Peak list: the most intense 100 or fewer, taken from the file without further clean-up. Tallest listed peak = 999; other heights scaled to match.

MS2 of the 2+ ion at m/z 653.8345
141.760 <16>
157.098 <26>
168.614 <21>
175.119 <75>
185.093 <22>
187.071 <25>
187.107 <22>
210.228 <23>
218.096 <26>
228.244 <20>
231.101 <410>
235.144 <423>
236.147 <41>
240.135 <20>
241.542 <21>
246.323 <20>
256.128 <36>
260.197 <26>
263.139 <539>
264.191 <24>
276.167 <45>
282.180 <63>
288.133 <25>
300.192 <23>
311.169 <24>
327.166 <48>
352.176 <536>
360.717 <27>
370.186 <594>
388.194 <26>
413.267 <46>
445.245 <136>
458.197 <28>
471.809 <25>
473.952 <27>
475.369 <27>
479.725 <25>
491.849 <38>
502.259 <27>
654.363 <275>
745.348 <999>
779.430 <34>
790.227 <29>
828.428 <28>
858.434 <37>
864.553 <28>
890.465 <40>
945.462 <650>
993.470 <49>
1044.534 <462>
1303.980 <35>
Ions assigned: 745.348 y6; 945.462 y8; 263.139 b2; 1044.534 y9; 235.144 a2; 175.119 y1; 282.180 VSL-H2O internal; 276.167 y2; 236.147 a2 M+1; 858.434 y7; 300.192 VSL internal; 187.107 VS internal
Sequences that fit:
1. VYVSLPNEETR, 99%
PTMs: none; Theoretical neutral mass: 1305.6565 Da; Share of listed intensity explained: 54%; Bonds covered: 6 of 10; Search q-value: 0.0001; Source protein: Spastin (Spast, Q9QYY8); Species: Mus musculus; Stretches of unproven order: V1-Y2, P6-E9

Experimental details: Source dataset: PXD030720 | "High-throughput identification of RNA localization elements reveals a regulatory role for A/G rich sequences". Organism of origin: Mus musculus. Sample details: material: RNA pull-down eluate from differentiated neuronal cell lysate; extract: desthiobiotinylated RNA affinity purification. Protease used: trypsin. MS/MS acquired on Q Exactive HF. Note that fragments of known charge are reported as if singly charged.